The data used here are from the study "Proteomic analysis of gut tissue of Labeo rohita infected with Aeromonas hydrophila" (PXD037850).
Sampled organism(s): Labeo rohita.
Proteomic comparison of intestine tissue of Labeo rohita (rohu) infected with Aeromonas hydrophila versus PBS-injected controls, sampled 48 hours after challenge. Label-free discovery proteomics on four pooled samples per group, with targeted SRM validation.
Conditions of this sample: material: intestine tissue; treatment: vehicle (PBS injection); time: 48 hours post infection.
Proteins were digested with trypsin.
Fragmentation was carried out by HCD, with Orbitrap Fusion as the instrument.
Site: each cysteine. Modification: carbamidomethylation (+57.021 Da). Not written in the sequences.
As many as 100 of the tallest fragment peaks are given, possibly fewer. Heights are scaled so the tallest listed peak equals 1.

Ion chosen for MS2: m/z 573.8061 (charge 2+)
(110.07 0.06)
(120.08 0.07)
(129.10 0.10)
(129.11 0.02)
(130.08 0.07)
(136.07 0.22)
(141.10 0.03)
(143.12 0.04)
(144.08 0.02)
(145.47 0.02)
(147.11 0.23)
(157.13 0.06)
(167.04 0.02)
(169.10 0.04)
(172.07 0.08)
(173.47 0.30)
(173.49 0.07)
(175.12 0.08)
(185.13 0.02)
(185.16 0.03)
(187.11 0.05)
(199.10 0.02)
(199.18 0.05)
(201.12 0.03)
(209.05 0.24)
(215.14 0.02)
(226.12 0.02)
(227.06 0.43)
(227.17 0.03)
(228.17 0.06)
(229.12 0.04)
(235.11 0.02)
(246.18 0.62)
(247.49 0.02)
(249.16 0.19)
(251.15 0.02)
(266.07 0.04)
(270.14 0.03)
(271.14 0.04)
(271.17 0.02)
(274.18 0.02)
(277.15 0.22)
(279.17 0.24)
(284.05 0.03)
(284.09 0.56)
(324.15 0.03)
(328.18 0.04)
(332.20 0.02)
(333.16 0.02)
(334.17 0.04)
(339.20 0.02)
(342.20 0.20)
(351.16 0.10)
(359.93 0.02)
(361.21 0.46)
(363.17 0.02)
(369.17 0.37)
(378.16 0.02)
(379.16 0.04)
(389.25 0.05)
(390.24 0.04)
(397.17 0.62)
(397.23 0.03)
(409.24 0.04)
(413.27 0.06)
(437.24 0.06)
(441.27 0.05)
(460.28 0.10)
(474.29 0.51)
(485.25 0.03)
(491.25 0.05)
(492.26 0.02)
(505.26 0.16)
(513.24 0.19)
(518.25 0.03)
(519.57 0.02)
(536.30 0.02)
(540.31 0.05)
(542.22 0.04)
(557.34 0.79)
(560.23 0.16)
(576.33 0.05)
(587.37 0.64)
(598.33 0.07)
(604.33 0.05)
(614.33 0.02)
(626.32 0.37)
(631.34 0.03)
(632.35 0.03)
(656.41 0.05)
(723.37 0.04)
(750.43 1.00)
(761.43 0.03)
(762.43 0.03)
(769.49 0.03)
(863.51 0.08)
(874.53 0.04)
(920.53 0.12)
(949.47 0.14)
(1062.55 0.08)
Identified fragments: 750.43 = y6, 587.37 = y5, 246.18 = y2, 397.17 = b4, 284.09 = b3, 474.29 = y4, 361.21 = y3, 227.06 = b2, 369.17 = a4, 209.05 = b2-H2O, 147.11 = y1, 136.07 = Y immonium, 277.15 = int. LY, 342.20 = int. LID, 249.16 = int. LY-CO, 560.23 = b5, 505.26 = int. YLID, 920.53 = y8, 129.10 = y1-H2O, 863.51 = y7, 130.08 = y1-NH3, 228.17 = y2-H2O, 441.27 = int. LIDV, 199.18 = int. LI-CO, 328.18 = int. IDV, 229.12 = int. ID, 334.17 = int. GLY, 266.07 = b3-H2O, 379.16 = b4-H2O, 542.22 = b5-H2O, 227.17 = int. LI, 201.12 = int. ID-CO
ID: EN(-nh3)GLYLIDVK
Confidence: 75%
Next best: something unlisted, 25%
Observed mass: 1145.598 Da